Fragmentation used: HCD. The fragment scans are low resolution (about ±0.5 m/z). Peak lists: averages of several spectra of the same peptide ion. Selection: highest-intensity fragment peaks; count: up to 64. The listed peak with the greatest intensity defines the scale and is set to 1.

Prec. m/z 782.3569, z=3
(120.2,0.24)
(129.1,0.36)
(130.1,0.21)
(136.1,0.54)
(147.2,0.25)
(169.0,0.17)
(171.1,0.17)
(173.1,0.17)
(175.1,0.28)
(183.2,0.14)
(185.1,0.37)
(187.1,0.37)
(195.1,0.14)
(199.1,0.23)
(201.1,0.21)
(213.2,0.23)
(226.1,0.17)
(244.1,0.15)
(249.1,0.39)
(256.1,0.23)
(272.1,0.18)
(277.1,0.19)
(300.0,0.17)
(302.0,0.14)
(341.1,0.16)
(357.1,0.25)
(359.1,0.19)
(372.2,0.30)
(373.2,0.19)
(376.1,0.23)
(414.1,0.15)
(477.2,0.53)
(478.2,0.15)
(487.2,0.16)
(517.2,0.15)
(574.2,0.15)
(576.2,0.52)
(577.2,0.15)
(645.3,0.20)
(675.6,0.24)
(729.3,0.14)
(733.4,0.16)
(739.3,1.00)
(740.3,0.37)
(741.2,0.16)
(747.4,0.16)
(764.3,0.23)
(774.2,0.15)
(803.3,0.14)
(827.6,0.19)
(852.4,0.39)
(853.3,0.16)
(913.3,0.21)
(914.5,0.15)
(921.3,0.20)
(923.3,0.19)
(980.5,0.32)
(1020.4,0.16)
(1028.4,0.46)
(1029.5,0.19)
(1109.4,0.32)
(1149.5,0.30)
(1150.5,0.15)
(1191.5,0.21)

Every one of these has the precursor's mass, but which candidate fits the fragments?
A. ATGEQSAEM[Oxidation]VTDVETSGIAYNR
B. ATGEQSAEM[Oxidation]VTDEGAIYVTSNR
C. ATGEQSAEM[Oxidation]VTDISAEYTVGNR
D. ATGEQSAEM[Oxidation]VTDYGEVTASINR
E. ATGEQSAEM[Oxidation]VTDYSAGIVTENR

Candidate B. Matched b and y ions per candidate: 10 for A, 17 for B, 10 for C, 10 for D and 10 for E.

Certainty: 0.99
Marked peaks: 136.1 [imm(Y)], 173.1 [b(2)], 175.1 [y(1)], 272.1 [y(2)-17], 341.1 [b(4)-18], 359.1 [b(4)], 376.1 [y(3)], 477.2 [y(4)], 478.2 [y(4) 13C], 487.2 [b(5)], 574.2 [b(6)], 576.2 [y(5)], 577.2 [y(5) 13C], 645.3 [b(7)], 739.3 [y(6)], 740.3 [y(6) 13C], 747.4 [b(15)^2+], 774.2 [b(8)], 852.4 [y(7)], 853.3 [y(7) 13C], 921.3 [b(9)], 923.3 [y(8)], 980.5 [y(9)], 1020.4 [b(10)], 1109.4 [y(10)]